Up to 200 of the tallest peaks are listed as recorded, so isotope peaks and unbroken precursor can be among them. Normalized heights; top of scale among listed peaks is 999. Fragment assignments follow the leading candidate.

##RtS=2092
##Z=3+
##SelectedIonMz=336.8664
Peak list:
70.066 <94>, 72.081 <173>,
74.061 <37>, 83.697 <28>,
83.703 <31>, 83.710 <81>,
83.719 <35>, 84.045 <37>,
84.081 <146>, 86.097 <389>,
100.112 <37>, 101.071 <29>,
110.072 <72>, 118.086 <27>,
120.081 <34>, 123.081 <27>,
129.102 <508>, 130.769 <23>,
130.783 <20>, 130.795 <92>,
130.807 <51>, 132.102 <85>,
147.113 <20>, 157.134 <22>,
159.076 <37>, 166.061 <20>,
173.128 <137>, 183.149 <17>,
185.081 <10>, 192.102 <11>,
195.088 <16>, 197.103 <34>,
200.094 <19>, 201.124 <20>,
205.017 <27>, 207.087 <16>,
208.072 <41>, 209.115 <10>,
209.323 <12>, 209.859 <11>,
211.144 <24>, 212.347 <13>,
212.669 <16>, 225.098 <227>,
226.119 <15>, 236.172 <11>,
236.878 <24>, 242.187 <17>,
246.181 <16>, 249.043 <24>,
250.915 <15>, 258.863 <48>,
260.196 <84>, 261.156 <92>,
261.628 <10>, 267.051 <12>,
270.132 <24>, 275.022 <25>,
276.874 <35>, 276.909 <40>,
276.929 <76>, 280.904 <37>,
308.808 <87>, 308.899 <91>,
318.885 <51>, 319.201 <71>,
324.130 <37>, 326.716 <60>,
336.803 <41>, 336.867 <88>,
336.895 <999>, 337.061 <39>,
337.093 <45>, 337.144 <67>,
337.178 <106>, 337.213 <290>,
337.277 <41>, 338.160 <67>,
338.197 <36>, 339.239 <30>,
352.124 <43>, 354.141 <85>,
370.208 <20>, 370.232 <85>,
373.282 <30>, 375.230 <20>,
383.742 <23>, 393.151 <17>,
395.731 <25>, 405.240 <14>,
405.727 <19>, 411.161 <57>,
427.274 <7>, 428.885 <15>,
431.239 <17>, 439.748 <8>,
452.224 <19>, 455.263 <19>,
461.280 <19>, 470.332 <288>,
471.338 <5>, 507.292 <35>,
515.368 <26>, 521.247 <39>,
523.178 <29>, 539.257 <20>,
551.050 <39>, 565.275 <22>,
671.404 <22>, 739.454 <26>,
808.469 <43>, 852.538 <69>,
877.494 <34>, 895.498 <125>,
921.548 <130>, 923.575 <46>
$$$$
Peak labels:
132.102 y1 +L
260.196 y2 +K
373.282 y3 +L
470.332 y4 +P
921.548 y8
461.280 y8++
225.098 b2 +SH
354.141 b3 +E
411.161 b4 +G
539.257 b5 +K
270.132 b5++
877.494 b8 +PLK
242.187 y2-H2O
383.742 y7-H2O++
207.087 b2-H2O
393.151 b4-H2O
521.247 b5-H2O
197.103 a2
336.867 precursor+++
324.130 internal-HEG
339.239 internal-KPL
452.224 internal-HEGK
70.066 Imm-P
84.045 Imm-E-H2O
84.081 Imm-K-NH3
86.097 Imm-L/I
110.072 Imm-H
471.338 y4 isotope
Assignment: SHEGKPLKL
Confidence: 0.99
Could also be: none
Modified residues: none; Molecular formula: C45H77N13O13; Theoretical neutral mass: 1007.5764 Da; Explained intensity: 30%; Bond coverage: 8 of 8; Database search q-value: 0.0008; Neutral mass: 1007.577 Da

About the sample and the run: The analysed material came from Homo sapiens. Experimental condition: material: lung tumor tissue; clinical group: non-small cell lung carcinoma; extract: MHC class I immunoprecipitation (W6/32), eluted peptides. Enzyme: none (no digestion step). Which instrument? orbitrap.